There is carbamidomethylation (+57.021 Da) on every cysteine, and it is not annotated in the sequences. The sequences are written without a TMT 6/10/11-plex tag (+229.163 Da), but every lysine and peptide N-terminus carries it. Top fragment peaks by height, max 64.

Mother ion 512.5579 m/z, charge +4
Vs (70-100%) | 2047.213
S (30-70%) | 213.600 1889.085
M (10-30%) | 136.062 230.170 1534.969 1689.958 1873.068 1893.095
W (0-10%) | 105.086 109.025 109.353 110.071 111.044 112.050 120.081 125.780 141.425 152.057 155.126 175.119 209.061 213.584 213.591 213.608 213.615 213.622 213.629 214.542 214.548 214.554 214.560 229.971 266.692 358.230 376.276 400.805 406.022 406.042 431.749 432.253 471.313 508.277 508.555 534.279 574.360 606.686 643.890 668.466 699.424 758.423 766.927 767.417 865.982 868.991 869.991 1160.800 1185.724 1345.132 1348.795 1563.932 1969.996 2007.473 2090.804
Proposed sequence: QLIDKETNDRK, probability 90%
Modified residues: only the fixed ones; Formula: C80[13C]12H158N21[15N]3O27; Monoisotopic mass: 2046.2042 Da; Mass error: -0.8 ppm; Observed mass: 2046.202 Da
Explained peaks: 230.170 (whole tag); 266.692 (y2^2+); 358.230 (b1); 376.276 (y1); 431.749 (y5^2+); 471.313 (b2); 643.890 (b7^2+); 699.424 (b4); 758.423 (b9^2+); 1185.724 (b6); 1348.795 (y7); 2047.213 (precursor)

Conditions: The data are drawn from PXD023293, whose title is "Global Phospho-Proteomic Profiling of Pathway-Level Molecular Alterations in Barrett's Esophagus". Organism(s): Homo sapiens. Sample conditions: material: esophageal biopsy; multiplexed: Barrett's esophagus, paired adjacent normal and non-Barrett's control biopsies. Proteolytic enzyme: trypsin. Instrument | Q Exactive HF-X. Fragments with a clear isotope pattern were recalculated as singly charged ions.